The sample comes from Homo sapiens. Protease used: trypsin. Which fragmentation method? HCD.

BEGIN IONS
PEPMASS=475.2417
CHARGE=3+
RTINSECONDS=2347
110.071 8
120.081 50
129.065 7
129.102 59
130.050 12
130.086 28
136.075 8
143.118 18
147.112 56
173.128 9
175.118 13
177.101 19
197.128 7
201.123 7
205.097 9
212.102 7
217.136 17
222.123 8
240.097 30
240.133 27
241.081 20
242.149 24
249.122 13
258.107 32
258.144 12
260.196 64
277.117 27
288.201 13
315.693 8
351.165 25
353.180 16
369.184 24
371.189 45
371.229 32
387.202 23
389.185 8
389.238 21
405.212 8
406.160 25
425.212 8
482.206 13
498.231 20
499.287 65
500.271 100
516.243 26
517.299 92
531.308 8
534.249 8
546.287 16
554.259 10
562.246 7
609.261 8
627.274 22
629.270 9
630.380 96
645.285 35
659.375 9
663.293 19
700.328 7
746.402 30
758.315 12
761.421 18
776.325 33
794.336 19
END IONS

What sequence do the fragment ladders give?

At charge 3+, a precursor m/z of 475.2417 gives a neutral mass of 1422.703 Da.

y series, read from the C-terminus, starting from water plus a proton (19.018):
y1 147.112: +128.094 = K
y2 260.196: +113.084 = L/I
y3 389.238: +129.042 = a mass that would fit E
y4 517.299: +128.061 = Q
y5 630.380: +113.081 = L/I
y6 761.421: +131.041 = M
Subtract the last y ion from the whole peptide (MH+): 662.29 = a stretch of undetermined residues

b-ion series, N-terminus onward, starting at 1.007 (a proton):
b2 258.144: +257.137 = a gap that could be E + K, or R + T
b3 405.212: +147.068 = F
b4 534.249: +129.037 = E
b5 663.293: +129.044 = E
b6 794.336: +131.043 = M

These steps get as far as <gap 257.137>FEEMLQ<gap 129.042>LK, leaving the gaps open. Each L may be isoleucine.

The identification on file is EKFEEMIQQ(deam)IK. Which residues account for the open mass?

The gap of 257.137 is EK, calculated 257.138.
The gap of 129.042 is Q(deam), calculated 129.043.
The peptide's calculated mass is 1422.706 Da.

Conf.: secure
Peak assignments:
y1 +K	147.112
y2 +I	260.196
y3 +Q(deam)	389.238
y4 +Q	517.299
y5 +I	630.380
y5 2+	315.693
y6 +M	761.421
b2 +EK	258.144
b3 +F	405.212
b4 +E	534.249
b5 +E	663.293
b6 +M	794.336
y1-H2O	129.102
y1-NH3	130.086
y3-H2O	371.229
y4-H2O	499.287
y4-NH3	500.271
b2-H2O	240.133
b3-H2O	387.202
b4-H2O	516.243
b5-H2O	645.285
b6-H2O	776.325
int. IQ	242.149
int. FE-CO	249.122
int. QQ(deam)	258.107
int. FE	277.117
int. IQQ(deam)	371.189
int. FEE	406.160
F immonium	120.081